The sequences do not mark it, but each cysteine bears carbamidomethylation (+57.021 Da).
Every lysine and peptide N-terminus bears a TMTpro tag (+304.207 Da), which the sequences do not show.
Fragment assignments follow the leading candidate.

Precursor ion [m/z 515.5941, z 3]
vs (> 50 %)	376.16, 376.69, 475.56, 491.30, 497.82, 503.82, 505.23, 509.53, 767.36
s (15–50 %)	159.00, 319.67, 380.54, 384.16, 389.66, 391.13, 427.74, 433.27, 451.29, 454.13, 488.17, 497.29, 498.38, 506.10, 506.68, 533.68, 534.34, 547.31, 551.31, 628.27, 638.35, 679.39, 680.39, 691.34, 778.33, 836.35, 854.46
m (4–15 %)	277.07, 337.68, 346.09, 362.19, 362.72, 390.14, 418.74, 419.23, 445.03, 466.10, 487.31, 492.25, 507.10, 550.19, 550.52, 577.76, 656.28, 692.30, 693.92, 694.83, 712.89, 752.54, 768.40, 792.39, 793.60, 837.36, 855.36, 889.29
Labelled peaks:
mz,ion
159.00,Imm-W
346.09,y5 2+
389.66,y6 2+
391.13,y3
418.74,b5-H2O 2+
427.74,b5 2+
454.13,y7 2+
488.17,y4-NH3
491.30,b2
492.25,b2 13C
505.23,y4
506.10,y4 13C
509.53,precursor-H2O 3+
577.76,b7 2+ or y9 2+
628.27,b8 2+
638.35,b3
691.34,y5
692.30,y5 13C
767.36,b4
768.40,b4 13C
778.33,y6
854.46,b5
855.36,b5 13C
Shortlist:
1. SVFESWNTDR - 0.99
Elemental formula: C62[13C]7H102N16[15N]2O22
Monoisotopic mass: 1543.7592 Da
Precursor mass error: +0.8 ppm
Intensity explained: 40%
Cleavages seen: 7 of 9
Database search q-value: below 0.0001
Organism: Streptomyces formicae

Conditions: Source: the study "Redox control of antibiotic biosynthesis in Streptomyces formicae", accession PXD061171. This one is from Streptomyces formicae. Recorded for this sample: material: whole-cell biomass; medium: SFM agar; time: 5 days growth. The protease used was trypsin. Fragmentation: CID; instrument: Orbitrap Eclipse. Fragment m/z values are accurate only to about 0.5.